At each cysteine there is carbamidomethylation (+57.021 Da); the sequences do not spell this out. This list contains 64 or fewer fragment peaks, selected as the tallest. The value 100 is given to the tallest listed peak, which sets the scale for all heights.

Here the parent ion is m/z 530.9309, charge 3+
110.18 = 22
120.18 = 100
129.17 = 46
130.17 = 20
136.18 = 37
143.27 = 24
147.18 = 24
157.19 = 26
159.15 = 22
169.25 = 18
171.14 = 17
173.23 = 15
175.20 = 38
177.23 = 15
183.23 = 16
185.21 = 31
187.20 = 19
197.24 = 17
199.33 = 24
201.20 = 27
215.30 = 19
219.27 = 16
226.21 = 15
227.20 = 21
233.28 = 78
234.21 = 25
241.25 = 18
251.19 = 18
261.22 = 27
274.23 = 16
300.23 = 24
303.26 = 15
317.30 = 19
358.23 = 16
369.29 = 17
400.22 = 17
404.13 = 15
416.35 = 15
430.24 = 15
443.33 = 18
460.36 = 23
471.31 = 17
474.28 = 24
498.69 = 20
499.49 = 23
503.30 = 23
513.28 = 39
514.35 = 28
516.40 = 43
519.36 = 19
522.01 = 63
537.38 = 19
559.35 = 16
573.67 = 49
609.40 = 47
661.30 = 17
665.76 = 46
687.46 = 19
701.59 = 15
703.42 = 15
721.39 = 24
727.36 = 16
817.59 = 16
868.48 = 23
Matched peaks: 175.20 [y1+], 519.36 [y4+], 721.39 [y6+], 868.48 [y7+], 516.40 [y8++], 573.67 [y9++], 609.40 [y10++], 665.76 [y11++], 261.22 [b2+], 157.19 [y1-H2O+], 233.28 [a2+], 120.18 [imm F], 136.18 [imm Y]
Rank 1: FIIADYFSDKTDR
Posterior probability: 0.99
Explained intensity: 34%; Bonds covered: 8 of 12; Precursor neutral mass: 1589.771 Da; Order not fixed by the main ion series: F1-I2, S8-D9, K10-D12

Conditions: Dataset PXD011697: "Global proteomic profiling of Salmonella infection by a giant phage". The origin of the sample is Salmonella phage SPN3US. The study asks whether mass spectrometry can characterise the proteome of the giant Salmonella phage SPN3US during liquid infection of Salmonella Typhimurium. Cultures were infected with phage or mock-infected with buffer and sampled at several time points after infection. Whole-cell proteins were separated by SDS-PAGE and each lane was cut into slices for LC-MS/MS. The peptides result from digestion with trypsin. The instrument in this experiment was Orbitrap Fusion Lumos. MS2 resolution: low (0.5 m/z tolerance).